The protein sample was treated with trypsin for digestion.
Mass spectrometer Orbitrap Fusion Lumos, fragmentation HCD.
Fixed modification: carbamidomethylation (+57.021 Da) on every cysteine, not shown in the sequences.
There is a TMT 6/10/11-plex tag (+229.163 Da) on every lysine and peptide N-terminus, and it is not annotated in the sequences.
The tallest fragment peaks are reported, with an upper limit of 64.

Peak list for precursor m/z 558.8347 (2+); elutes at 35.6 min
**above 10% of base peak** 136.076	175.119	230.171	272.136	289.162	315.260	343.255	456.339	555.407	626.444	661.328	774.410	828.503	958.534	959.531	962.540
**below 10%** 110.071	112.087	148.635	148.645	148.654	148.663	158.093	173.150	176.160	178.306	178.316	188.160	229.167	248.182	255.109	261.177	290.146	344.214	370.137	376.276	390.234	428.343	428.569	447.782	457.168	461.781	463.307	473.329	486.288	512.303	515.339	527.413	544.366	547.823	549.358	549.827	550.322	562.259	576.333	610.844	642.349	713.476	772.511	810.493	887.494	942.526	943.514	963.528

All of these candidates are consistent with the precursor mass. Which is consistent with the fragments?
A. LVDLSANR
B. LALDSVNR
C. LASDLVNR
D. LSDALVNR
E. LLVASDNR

E. How many b and y ions does each candidate match? 5 for A, 5 for B, 5 for C, 5 for D and 11 for E.

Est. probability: 0.99
Peak identities: y2+ 289.162, b6+ 828.503, intact tag 230.171, b1+ 343.255, b2+ 456.339, b3+ 555.407, y2-NH3+ 272.136, y1+ 175.119, y7+ 774.410, b4+ 626.444, a1+ 315.260, y6+ 661.328, p-NH3++ 550.322, y5+ 562.259, b5+ 713.476, p-H2O++ 549.827, b6-H2O+ 810.493, y1-NH3+ 158.093, a3+ 527.413, imm R-NH3 112.087, a2+ 428.343